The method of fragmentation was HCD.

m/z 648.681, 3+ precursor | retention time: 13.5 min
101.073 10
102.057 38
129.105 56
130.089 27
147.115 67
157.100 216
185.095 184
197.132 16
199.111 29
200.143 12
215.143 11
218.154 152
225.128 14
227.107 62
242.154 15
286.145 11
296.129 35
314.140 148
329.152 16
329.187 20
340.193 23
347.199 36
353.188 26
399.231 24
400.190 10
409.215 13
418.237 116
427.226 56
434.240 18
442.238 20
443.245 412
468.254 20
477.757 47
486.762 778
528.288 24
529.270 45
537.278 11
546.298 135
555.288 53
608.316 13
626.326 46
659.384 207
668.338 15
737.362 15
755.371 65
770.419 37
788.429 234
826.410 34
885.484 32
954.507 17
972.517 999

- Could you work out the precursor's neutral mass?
  1943.021 Da, found by subtracting 1.00728 from the m/z and multiplying the difference by 3.

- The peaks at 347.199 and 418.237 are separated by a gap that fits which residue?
  It works out to 71.038, which fits alanine (A) (residue mass 71.037).

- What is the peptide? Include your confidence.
  * KDLMEKVKSPELQAEAK	90%

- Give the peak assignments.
  101.073 immonium Q, 102.057 immonium E, 129.105 y1-H2O, 130.089 y1-NH3, 147.115 y1, 157.100 internal-SP-CO, 185.095 internal-SP, 200.143 y2-H2O, 218.154 y2, 227.107 b2-NH3, 242.154 internal-LQ, 296.129 internal-SPE-H2O, 314.140 internal-SPE, 329.152 internal-QAE, 329.187 y3-H2O, 340.193 b3-NH3, 347.199 y3, 400.190 internal-QAEA, 418.237 y4, 427.226 internal-SPEL, 434.240 y8-H2O²⁺, 442.238 internal-KSPE, 443.245 y8²⁺, 468.254 internal-PELQ, 477.757 y9-H2O²⁺, 486.762 y9²⁺, 528.288 y5-H2O, 529.270 y5-NH3, 546.298 y5, 659.384 y6, 668.338 internal-PELQAE, 770.419 y7-H2O, 788.429 y7, 885.484 y8, 954.507 y9-H2O, 972.517 y9

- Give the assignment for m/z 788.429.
  The identity of the m/z 788.429 peak is y7: the last 7 residues (ELQAEAK), charge 1+.

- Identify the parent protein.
  Apolipoprotein A-II (APOA2, P02652), residues 46 to 62.

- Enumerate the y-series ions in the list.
  y1, y2, y3, y4, y5, y6, y7, y8 and y9.